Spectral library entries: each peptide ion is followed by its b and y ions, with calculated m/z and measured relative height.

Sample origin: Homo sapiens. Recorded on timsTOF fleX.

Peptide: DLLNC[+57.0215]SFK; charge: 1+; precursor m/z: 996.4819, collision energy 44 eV
(456.2453,78) = b4+;
(541.2439,41) = y4+;
(655.2868,13) = y5+;
(703.3079,100) = b6+;
(881.4550,48) = y7+

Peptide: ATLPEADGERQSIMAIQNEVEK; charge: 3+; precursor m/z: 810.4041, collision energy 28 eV
(430.2296,41) = y7++;
(504.2664,50) = y4+;
(531.2684,46) = y9++;
(587.8105,58) = y10++;
(618.3093,37) = y5+;
(628.2993,32) = b12++;
(684.8413,45) = b13++;
(695.3558,74) = y12++;
(698.3356,24) = b7+;
(746.3679,36) = y6+;
(750.3616,41) = b14++;
(785.8801,29) = b15++;
(837.9276,37) = y14++;
(842.4222,45) = b16++;
(859.4520,29) = y7+;
(866.4384,37) = y15++;
(906.4515,57) = b17++;
(923.9518,36) = y16++;
(930.4891,19) = y8+;
(959.4704,43) = y17++;
(963.4729,19) = b18++;
(1023.9916,46) = y18++;
(1061.5295,43) = y9+;
(1072.5181,100) = y19++;
(1077.5284,43) = b20++;
(1129.0601,16) = y20++;
(1142.0497,23) = b21++;
(1168.5593,15) = b11+;
(1255.5913,29) = b12+;
(1261.6456,22) = y11+;
(1368.6754,27) = b13+

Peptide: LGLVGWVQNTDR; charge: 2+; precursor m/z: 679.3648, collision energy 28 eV
(284.1969,51) = b3+;
(626.3661,57) = b6+;
(725.4344,33) = b7+;
(732.3635,75) = y6+;
(918.4428,100) = y7+;
(975.4643,61) = y8+;
(1074.5327,47) = y9+

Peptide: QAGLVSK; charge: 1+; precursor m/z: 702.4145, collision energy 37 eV
(333.2133,100) = y3+;
(370.2085,42) = b4+;
(469.2769,56) = b5+;
(503.3188,51) = y5+;
(556.3090,99) = b6+

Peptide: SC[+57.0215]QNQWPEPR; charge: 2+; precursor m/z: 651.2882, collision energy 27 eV
(490.1714,100) = b4+;
(498.2671,100) = y4+;
(618.2300,48) = b5+;
(684.3464,34) = y5+;
(804.3093,43) = b6+;
(812.4050,63) = y6+;
(1030.4047,70) = b8+;
(1054.5065,47) = y8+